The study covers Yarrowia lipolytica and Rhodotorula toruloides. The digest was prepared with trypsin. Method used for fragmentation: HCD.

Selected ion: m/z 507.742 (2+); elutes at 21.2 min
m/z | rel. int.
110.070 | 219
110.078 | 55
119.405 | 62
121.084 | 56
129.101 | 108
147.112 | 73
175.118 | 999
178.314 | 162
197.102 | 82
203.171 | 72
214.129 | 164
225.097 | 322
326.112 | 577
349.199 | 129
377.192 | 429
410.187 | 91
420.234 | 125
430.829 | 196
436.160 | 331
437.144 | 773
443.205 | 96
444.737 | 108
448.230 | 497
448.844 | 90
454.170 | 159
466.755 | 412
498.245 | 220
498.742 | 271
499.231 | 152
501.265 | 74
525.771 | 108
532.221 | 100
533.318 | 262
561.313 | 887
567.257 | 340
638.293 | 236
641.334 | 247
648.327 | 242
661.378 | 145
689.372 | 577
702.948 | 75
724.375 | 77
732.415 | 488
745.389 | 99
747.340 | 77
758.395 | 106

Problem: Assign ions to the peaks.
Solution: 175.118 [y1], 326.112 [y2], 454.170 [y3], 567.257 [y4], 638.293 [y5], 214.129 [b2], 377.192 [b3], 448.230 [b4], 561.313 [b5], 689.372 [b6], 436.160 [y3-H2O], 437.144 [y3-NH3], 197.102 [b2-NH3], 349.199 [a3], 420.234 [a4], 533.318 [a5], 661.378 [a6], 498.742 [precursor-H2O++], 499.231 [precursor-NH3++]

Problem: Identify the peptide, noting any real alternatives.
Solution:
- RGYAIQC(triox)R - 90%